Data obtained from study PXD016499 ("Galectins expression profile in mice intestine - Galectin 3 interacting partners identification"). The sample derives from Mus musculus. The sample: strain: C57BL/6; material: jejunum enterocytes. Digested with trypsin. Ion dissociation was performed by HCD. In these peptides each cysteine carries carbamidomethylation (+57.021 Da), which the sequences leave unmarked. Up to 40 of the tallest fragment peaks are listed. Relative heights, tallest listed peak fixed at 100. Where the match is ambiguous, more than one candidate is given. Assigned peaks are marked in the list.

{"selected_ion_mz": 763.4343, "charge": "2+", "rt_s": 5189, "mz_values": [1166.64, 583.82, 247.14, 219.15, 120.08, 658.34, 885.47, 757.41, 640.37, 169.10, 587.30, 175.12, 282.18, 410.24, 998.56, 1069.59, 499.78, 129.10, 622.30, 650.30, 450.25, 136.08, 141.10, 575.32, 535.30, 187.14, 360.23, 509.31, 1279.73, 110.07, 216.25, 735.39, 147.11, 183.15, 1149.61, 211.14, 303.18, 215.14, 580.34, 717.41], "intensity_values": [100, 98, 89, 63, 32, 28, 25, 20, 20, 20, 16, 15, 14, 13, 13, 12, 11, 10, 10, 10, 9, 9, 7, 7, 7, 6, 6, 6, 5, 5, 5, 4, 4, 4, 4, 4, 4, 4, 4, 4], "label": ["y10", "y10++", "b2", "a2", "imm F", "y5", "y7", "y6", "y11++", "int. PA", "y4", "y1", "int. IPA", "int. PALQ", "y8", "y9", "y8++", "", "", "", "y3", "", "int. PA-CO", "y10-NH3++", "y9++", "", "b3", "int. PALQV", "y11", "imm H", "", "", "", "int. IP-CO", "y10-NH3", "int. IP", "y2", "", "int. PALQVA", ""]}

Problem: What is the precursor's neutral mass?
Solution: 1524.854 Da. Working: subtract the proton mass 1.00728 from the m/z, then multiply by 2.

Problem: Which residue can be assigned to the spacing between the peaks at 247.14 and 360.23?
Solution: The gap equals 113.09 and corresponds to leucine or isoleucine (L/I), which has a residue mass of 113.08.

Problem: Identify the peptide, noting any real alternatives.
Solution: FVIPALQVAHFQR - high, 99%

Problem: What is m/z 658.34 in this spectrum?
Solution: You are looking at y5 at m/z 658.34, which corresponds to the last 5 residues (AHFQR), charge 1+.

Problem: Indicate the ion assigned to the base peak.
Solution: You are looking at y10 at m/z 1166.64, which corresponds to the last 10 residues (PALQVAHFQR), charge 1+.